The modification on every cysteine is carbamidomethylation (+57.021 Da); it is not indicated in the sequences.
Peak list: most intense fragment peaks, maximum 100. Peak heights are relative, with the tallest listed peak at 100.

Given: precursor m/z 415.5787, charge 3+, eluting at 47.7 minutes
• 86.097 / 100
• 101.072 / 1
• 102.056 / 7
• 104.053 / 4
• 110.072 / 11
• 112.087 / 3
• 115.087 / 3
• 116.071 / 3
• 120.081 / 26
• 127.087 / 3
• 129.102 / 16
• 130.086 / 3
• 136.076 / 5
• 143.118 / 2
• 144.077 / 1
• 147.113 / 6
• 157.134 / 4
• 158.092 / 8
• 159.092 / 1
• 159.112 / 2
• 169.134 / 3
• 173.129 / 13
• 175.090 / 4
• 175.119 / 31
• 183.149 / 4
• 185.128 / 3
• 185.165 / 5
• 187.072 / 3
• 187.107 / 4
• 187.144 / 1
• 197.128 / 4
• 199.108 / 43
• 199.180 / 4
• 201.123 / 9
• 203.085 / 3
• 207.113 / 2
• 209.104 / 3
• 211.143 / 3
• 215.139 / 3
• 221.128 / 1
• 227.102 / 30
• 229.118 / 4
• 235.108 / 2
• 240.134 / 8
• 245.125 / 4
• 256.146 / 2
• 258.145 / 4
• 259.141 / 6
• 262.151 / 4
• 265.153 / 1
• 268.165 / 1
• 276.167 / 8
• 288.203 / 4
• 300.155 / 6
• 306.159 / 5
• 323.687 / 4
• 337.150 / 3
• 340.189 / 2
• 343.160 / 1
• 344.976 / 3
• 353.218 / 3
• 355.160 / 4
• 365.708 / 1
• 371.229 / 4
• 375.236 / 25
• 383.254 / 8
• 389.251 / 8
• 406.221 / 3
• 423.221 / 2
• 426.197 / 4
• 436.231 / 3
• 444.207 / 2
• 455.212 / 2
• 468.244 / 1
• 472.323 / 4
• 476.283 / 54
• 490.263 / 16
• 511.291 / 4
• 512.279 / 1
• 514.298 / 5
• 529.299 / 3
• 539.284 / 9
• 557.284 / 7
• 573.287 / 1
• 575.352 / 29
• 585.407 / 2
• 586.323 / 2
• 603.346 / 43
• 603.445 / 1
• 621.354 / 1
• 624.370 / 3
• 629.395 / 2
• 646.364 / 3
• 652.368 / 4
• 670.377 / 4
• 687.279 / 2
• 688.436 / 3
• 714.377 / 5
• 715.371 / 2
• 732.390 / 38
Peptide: EKDAIIVSLTR (99%)
PTMs: none
Molecular formula: C54H97N15O18
Monoisotopic mass: 1243.7136 Da
Error: +0.5 ppm
Intensity explained: 39%
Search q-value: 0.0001
Neutral mass: 1243.714 Da
Annotation:
175.119 y1
276.167 y2
389.251 y3
476.283 y4
575.352 y5
688.436 y6
258.145 b2
444.207 b4
670.377 b6
158.092 y1-NH3
259.141 y2-NH3
240.134 b2-H2O
355.160 b3-H2O
426.197 b4-H2O
539.284 b5-H2O
652.368 b6-H2O
102.056 a1
300.155 internal DAI
86.097 immonium L/I
112.087 immonium R-NH3

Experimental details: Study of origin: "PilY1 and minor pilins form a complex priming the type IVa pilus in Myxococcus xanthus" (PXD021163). Sample: Myxococcus xanthus DK 1622. Sample details: strain: DK1622 derivative. Digestion enzyme: trypsin. Measurements were performed with Q Exactive as the instrument.